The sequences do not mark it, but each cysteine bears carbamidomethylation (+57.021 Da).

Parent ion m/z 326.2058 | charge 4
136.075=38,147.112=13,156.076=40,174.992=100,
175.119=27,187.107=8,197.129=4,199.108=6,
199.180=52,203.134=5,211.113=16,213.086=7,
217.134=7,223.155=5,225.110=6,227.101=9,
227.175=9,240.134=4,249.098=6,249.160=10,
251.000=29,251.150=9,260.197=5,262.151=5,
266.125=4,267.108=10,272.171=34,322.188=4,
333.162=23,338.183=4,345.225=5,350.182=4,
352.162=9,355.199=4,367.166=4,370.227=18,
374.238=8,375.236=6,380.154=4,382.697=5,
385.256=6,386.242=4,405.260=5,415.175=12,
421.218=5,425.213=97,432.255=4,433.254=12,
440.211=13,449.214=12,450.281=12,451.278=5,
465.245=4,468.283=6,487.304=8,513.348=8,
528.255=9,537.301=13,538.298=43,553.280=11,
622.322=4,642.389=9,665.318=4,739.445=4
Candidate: KALHIPEKLPR
Assignment confidence: confident, 99%
Theoretical neutral mass: 1300.7979 Da
Error: -2.9 ppm
Explained intensity: 16%
Bond coverage: 7 of 10
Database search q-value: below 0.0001
Peaks accounted for: 272.171 -> y2, 175.119 -> y1, 370.227 -> y6++, 450.281 -> b4, 433.254 -> b4-NH3, 642.389 -> y5, 513.348 -> y4, 217.134 -> b4-NH3++, 385.256 -> y3, 739.445 -> y6

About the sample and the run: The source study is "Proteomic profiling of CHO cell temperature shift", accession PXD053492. The sample under study is from Cricetulus griseus. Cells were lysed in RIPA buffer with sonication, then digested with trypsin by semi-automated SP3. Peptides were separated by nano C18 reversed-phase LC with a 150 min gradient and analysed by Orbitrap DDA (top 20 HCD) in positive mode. Conditions of this sample: strain: CHO-K1 (monoclonal antibody producing); material: cells; medium: SFM-II; treatment: temperature shift to 31 °C. The protease used was trypsin. The mass spectrometer used was Orbitrap Eclipse, with HCD as the fragmentation method.